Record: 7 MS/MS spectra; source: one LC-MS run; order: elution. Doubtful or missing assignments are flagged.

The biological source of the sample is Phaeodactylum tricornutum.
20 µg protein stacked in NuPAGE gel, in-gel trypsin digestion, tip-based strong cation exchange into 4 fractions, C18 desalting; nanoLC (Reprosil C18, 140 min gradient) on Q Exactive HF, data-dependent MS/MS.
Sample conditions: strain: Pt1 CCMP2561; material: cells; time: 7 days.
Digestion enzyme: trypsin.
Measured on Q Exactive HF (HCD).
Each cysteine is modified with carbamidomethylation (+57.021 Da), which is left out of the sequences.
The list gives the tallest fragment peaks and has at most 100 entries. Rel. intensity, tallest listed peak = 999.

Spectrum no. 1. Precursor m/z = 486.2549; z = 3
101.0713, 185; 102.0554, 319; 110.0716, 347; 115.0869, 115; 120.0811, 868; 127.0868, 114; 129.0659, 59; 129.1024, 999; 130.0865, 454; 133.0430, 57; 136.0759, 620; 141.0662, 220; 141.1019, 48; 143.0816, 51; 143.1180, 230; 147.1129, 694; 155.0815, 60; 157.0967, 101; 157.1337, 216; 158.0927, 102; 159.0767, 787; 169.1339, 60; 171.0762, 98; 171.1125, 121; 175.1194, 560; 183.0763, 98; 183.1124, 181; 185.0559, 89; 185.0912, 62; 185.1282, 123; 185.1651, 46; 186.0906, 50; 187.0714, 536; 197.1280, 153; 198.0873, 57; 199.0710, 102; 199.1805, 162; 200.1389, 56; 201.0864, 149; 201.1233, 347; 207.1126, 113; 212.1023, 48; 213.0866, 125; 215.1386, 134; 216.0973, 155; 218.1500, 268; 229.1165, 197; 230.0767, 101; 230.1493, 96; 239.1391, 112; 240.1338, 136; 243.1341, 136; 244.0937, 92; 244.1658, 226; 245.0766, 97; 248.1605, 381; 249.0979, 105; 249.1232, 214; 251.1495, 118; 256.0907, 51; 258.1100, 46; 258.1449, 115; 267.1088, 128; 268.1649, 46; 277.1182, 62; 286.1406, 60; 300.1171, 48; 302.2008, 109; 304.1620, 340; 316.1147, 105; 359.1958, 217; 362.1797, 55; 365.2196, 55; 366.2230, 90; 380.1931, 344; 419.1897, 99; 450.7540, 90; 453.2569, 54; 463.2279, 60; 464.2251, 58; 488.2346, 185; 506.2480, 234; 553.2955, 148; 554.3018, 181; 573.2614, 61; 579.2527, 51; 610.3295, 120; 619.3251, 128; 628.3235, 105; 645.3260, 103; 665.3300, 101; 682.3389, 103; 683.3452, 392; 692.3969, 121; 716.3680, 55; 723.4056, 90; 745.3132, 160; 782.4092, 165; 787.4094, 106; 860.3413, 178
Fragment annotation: [(101.0713, "imm(Q)"), (102.0554, "imm(E)"), (110.0716, "imm(H)"), (129.1024, "y1-H2O"), (130.0865, "y1-NH3"), (147.1129, "y1"), (215.1386, "a2"), (230.1493, "y2-H2O"), (243.1341, "b2"), (248.1605, "y2"), (359.1958, "y3-H2O"), (362.1797, "b3-H2O"), (380.1931, "b3"), (488.2346, "y4-H2O"), (506.2480, "y4"), (619.3251, "y5")]
Candidate peptides: {"IEHLTNQLEETK selected as M+2": 0.95}
Modified residues: none | Species: Phaeodactylum tricornutum | Order taken from the database: I1-E2, L4-Q7

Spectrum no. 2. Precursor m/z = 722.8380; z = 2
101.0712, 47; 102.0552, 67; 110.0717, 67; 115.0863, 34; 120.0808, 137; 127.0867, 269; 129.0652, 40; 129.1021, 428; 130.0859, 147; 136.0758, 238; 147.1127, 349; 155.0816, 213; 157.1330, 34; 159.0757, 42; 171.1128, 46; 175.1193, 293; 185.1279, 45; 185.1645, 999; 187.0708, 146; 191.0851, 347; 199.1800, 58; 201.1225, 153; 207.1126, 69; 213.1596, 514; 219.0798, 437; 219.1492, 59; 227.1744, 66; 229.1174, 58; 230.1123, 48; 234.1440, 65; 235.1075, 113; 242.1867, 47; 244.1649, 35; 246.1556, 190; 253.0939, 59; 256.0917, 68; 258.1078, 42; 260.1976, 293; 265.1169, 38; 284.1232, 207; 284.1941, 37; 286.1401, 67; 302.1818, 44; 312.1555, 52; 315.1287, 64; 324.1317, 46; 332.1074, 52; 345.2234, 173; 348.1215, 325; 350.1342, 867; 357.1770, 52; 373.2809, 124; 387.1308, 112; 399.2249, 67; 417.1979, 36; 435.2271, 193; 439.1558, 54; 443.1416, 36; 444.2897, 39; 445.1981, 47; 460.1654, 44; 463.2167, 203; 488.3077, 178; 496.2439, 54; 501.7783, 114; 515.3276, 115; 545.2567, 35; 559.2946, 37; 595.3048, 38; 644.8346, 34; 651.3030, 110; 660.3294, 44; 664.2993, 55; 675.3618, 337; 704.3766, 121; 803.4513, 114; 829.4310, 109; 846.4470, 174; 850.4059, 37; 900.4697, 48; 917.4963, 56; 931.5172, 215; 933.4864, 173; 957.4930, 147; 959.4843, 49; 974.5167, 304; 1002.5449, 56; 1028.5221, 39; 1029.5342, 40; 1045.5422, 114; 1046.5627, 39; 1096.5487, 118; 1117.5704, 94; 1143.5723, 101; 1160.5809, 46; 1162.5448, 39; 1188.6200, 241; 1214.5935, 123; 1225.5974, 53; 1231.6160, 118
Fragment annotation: [(101.0712, "imm(Q)"), (102.0552, "imm(E)"), (129.1021, "y1-H2O"), (130.0859, "y1-NH3"), (136.0758, "imm(Y)"), (147.1127, "y1"), (155.0816, "b2-CH4SO"), (191.0851, "a2"), (219.0798, "b2"), (242.1867, "y2-H2O"), (260.1976, "y2"), (284.1232, "b3-CH4SO"), (332.1074, "internal SED"), (348.1215, "b3"), (373.2809, "y3"), (460.1654, "internal QSED"), (488.3077, "y4"), (704.3766, "y6"), (933.4864, "y8"), (1096.5487, "y9"), (1225.5974, "y10")]
Candidate peptides: {"M[Oxidation]AEYTQSEDIIK selected as M+1": 0.99}
Modified residues: oxidation on M1 | Species: Phaeodactylum tricornutum | Order taken from the database: M1-A2, T5-Q6, S7-E8

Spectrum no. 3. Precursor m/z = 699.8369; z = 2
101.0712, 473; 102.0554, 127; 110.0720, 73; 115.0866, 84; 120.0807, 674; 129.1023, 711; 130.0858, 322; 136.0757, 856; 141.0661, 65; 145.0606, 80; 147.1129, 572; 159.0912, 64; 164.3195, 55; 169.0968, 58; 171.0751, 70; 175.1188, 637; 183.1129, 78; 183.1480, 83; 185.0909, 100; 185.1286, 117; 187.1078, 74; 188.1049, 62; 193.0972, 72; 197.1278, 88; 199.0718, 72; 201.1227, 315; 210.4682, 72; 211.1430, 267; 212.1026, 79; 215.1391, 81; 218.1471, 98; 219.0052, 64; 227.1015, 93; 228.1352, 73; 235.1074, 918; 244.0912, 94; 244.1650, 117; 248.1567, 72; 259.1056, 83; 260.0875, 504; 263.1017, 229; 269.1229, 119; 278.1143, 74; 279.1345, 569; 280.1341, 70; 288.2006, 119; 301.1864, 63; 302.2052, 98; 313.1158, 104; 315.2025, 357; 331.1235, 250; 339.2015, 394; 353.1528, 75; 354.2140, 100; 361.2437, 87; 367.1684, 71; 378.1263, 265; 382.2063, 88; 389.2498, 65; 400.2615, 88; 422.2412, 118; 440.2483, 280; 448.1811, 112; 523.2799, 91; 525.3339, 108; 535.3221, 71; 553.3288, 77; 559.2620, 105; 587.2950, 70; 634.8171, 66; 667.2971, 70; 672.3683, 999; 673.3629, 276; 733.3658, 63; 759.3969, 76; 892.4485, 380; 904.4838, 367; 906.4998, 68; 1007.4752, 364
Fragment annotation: [(101.0712, "imm(Q)"), (102.0554, "imm(E)"), (120.0807, "imm(F)"), (136.0757, "imm(Y)"), (175.1188, "y1"), (235.1074, "a2"), (263.1017, "b2"), (288.2006, "y2"), (389.2498, "y3"), (448.1811, "internal FQN[Deamidated]G"), (559.2620, "y10-H2O++"), (672.3683, "y6"), (892.4485, "y8"), (1007.4752, "y9")]
Candidate peptides: {"DFQN[Deamidated]GYPGETIR selected as M+1": 0.85}
Modified residues: deamidation on N4 | Species: Phaeodactylum tricornutum | Order taken from the database: D1-F2, G5-Y6, P7-E9

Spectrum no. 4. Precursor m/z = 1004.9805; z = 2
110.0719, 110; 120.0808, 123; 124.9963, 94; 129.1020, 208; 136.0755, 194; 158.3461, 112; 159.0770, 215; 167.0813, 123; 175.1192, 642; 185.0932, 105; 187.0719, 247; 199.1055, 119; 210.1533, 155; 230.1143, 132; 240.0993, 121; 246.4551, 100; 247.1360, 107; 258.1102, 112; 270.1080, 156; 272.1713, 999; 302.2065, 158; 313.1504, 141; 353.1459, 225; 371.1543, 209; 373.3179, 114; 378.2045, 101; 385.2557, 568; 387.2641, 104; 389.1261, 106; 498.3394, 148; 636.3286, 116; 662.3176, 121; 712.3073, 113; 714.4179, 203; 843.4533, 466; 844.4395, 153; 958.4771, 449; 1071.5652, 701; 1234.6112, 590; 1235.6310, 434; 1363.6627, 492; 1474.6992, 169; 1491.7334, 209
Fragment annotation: [(136.0755, "imm(Y)"), (159.0770, "a2"), (175.1192, "y1"), (187.0719, "b2"), (230.1143, "internal TQ"), (240.0993, "internal QE-H2O"), (258.1102, "internal QE"), (270.1080, "b3-H2O"), (272.1713, "y2"), (371.1543, "b4-H2O"), (385.2557, "y3"), (498.3394, "y4"), (714.4179, "y6"), (843.4533, "y7"), (958.4771, "y8"), (1071.5652, "y9"), (1234.6112, "y10"), (1363.6627, "y11"), (1474.6992, "y12-NH3"), (1491.7334, "y12")]
Candidate peptides: {"DATTQQEYLDESEILPR selected as M+1": 0.99}
Modified residues: none | Species: Phaeodactylum tricornutum | Order taken from the database: D1-A2, T3-Q5, S12-E13

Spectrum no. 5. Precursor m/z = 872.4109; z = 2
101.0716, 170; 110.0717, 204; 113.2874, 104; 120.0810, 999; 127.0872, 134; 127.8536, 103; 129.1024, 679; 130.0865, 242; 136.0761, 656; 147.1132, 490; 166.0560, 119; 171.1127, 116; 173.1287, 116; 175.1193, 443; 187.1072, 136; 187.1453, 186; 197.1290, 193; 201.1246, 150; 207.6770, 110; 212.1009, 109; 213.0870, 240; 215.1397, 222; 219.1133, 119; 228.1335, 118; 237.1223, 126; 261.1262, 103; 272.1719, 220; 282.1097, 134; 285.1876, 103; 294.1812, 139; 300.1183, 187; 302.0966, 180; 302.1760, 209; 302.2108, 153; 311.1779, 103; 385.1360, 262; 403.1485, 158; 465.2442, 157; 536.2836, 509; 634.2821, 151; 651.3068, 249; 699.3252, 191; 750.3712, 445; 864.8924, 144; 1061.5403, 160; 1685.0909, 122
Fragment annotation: [(101.0716, "imm(Q)"), (120.0810, "imm(F)"), (129.1024, "y1-H2O"), (130.0865, "y1-NH3"), (136.0761, "imm(Y)"), (147.1132, "y1"), (173.1287, "internal TV-CO"), (201.1246, "internal TV"), (228.1335, "internal VQ"), (294.1812, "y2"), (302.0966, "b3"), (385.1360, "b4-H2O"), (403.1485, "b4"), (465.2442, "y4"), (536.2836, "y5"), (634.2821, "y6-NH3"), (651.3068, "y6"), (750.3712, "y7"), (1061.5403, "y10-NH3")]
Candidate peptides: {"DGETYVQTVVDAGNFK selected as M+1": 0.80, "DGETYVQ[Deamidated]TVVDAGNFK": 0.15}
Species: Phaeodactylum tricornutum

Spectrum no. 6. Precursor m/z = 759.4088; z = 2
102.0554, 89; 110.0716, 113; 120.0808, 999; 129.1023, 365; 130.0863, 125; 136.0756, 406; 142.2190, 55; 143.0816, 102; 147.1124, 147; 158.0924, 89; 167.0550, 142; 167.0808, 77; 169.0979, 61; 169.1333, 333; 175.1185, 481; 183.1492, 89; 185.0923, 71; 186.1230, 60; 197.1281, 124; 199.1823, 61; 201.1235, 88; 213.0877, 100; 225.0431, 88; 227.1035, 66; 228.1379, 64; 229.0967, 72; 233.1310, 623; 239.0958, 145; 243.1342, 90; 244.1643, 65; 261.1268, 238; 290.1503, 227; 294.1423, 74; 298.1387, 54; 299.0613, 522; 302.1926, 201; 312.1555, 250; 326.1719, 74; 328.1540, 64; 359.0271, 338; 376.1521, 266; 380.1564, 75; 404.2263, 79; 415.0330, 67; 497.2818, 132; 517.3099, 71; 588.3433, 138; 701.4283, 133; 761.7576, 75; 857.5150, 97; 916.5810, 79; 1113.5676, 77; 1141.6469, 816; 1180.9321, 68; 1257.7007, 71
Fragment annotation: [(102.0554, "imm(E)"), (158.0924, "y1-NH3"), (175.1185, "y1"), (197.1281, "b2-CH4SO"), (233.1310, "a2"), (261.1268, "b2"), (312.1555, "b3-CH4SO"), (326.1719, "internal IDP"), (376.1521, "b3"), (404.2263, "y3"), (517.3099, "y4"), (588.3433, "y5"), (701.4283, "y6"), (1113.5676, "b10"), (1141.6469, "y10")]
Candidate peptides: {"M[Oxidation]IDPETLLAIQTR selected as M+1": 0.99}
Modified residues: oxidation on M1 | Species: Phaeodactylum tricornutum | Order taken from the database: M1-I2, P4-L7, Q11-T12

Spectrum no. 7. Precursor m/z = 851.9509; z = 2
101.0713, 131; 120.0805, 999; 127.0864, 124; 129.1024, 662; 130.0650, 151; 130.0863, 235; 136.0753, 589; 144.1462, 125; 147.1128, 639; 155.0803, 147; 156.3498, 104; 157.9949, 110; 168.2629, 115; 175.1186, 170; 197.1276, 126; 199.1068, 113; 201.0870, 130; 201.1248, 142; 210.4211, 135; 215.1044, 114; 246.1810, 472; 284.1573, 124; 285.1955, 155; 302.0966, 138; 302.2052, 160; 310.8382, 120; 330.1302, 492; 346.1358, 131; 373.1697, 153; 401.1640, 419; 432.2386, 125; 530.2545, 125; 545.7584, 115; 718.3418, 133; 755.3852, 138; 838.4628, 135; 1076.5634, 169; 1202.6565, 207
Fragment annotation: [(129.1024, "y1-H2O"), (130.0863, "y1-NH3"), (147.1128, "y1"), (215.1044, "b2"), (246.1810, "y2"), (302.0966, "internal DDA"), (330.1302, "b3"), (373.1697, "a4"), (401.1640, "b4"), (432.2386, "y4"), (1202.6565, "y11")]
Candidate peptides: {"VDDAVKDAETLLADVK selected as M+1": 0.90}
Modified residues: none | Species: Phaeodactylum tricornutum | Order taken from the database: V1-D2, K6-L12, A13-D14